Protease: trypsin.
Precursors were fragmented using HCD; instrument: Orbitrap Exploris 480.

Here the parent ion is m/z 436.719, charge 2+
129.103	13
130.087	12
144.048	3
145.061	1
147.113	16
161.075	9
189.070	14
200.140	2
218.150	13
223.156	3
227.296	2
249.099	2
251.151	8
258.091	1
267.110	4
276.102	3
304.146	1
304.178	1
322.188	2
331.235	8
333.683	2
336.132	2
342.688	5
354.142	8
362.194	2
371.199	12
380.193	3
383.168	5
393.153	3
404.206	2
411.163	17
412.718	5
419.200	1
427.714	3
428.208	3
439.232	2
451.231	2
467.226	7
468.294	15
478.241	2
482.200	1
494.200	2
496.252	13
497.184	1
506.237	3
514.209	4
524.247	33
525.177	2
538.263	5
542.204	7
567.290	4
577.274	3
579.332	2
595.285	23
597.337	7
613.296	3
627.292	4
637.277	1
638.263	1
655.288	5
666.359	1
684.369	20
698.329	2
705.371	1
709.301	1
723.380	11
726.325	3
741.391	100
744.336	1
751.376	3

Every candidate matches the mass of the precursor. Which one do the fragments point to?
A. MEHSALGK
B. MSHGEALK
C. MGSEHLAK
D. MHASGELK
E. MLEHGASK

C, i.e. MGSEHLAK. A count of matched b and y ions gives 4 for A, 6 for B, 14 for C, 4 for D and 4 for E.

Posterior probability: 99%
Peak labels: 129.103 (y1-H2O), 130.087 (y1-NH3), 145.061 (int. GS), 147.113 (y1), 161.075 (a2), 189.070 (b2), 200.140 (y2-H2O), 218.150 (y2), 223.156 (int. HL-CO), 249.099 (int. EH-H2O), 251.151 (int. HL), 258.091 (b3-H2O), 267.110 (int. EH), 276.102 (b3), 322.188 (int. HLA), 331.235 (y3), 333.683 (y6-H2O²⁺), 336.132 (int. SEH-H2O), 342.688 (y6²⁺), 354.142 (int. SEH), 362.194 (y7-H2O²⁺), 371.199 (y7²⁺), 380.193 (int. EHL), 411.163 (int. GSEH), 427.714 (p-H2O²⁺), 428.208 (p-NH3²⁺), 451.231 (int. EHLA), 467.226 (int. SEHL), 468.294 (y4), 514.209 (a5), 542.204 (b5), 579.332 (y5-H2O), 597.337 (y5), 627.292 (a6), 637.277 (b6-H2O), 655.288 (b6), 666.359 (y6-H2O), 684.369 (y6), 698.329 (a7), 723.380 (y7-H2O), 726.325 (b7), 741.391 (y7)